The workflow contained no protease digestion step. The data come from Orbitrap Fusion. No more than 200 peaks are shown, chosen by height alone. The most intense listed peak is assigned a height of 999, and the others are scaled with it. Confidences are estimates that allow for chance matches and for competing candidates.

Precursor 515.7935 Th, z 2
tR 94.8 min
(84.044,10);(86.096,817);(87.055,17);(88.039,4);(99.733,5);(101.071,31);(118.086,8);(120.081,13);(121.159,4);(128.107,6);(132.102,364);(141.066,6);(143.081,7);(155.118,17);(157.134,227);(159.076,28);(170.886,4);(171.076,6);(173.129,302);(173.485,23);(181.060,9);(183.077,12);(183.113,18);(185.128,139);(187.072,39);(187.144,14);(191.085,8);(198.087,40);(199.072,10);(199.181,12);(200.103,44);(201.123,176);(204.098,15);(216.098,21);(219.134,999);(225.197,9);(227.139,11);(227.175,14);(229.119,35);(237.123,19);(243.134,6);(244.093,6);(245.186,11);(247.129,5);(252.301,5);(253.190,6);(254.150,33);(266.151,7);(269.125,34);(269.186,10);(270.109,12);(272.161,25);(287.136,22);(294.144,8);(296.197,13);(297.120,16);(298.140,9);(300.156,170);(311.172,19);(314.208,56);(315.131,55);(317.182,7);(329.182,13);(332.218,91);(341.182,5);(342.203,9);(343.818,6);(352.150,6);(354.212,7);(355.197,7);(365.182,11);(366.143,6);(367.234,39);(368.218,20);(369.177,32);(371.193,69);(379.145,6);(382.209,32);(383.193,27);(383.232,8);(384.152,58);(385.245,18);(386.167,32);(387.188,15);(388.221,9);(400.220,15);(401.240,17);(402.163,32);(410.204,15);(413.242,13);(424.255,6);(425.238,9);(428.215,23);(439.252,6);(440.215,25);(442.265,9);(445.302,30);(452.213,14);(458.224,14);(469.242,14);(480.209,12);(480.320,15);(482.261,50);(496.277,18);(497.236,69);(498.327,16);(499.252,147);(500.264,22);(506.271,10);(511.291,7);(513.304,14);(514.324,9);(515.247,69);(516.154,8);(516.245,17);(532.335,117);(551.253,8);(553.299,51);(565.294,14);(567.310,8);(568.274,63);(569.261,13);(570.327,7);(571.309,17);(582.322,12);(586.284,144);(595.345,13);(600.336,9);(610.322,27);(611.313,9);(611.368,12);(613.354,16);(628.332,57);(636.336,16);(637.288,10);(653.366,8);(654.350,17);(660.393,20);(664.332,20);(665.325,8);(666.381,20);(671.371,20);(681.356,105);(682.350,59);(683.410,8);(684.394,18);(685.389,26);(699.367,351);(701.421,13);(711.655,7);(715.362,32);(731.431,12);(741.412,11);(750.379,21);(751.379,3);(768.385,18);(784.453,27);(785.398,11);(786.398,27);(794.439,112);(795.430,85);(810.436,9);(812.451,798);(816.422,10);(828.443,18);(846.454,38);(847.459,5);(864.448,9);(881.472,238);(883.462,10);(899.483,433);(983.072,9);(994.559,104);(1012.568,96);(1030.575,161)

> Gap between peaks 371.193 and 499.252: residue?
The peaks are 128.059 apart, matching glutamine (Q) with residue mass 128.059.

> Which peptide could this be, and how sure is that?
ALDAQSLISI (very high, 99%)

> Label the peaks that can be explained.
y1 at 132.102; y2 at 219.134; y3 at 332.218; y4 at 445.302; y5 at 532.335; y6 at 660.393; y7 at 731.431; y8 at 846.454; b2 at 185.128; b3 at 300.156; b4 at 371.193; b5 at 499.252; b6 at 586.284; b7 at 699.367; b8 at 812.451; b9 at 899.483; y2-H2O at 201.123; y3-H2O at 314.208; y8-H2O at 828.443; b6-H2O at 568.274; b6-NH3 at 569.261; b7-H2O at 681.356; b8-H2O at 794.439; b8-NH3 at 795.430; b9-H2O at 881.472; a2 at 157.134; a3 at 272.161; a7 at 671.371; a8 at 784.453; precursor at 1030.575; internal-DA-CO at 159.076; internal-DA at 187.072; internal-QS-H2O at 198.087; internal-LI-CO at 199.181; internal-AQ at 200.103; internal-QS at 216.098; internal-LI at 227.175; internal-LD at 229.119; internal-AQS-H2O at 269.125; internal-AQS at 287.136; internal-QSL-H2O at 311.172; internal-DAQ at 315.131; internal-QSL at 329.182; internal-AQSL at 400.220; internal-SLIS at 401.240; internal-DAQS at 402.163; internal-LDAQ at 428.215; internal-QSLI at 442.265; Imm-Q-NH3 at 84.044; Imm-L/I at 86.096; Imm-D at 88.039; Imm-Q at 101.071; y8 13C at 847.459

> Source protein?
Immediate early response gene 5-like protein (IER5L, Q5T953), residues 4 to 13.

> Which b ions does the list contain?
b2, b3, b4, b5, b6, b7, b8 and b9.

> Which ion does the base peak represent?
m/z 219.134 is identified as y2, representing the last 2 residues (SI), charge 1+.

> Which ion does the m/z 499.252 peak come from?
The peak at m/z 499.252 is assigned to b5, which represents the first 5 residues (ALDAQ), charge 1+.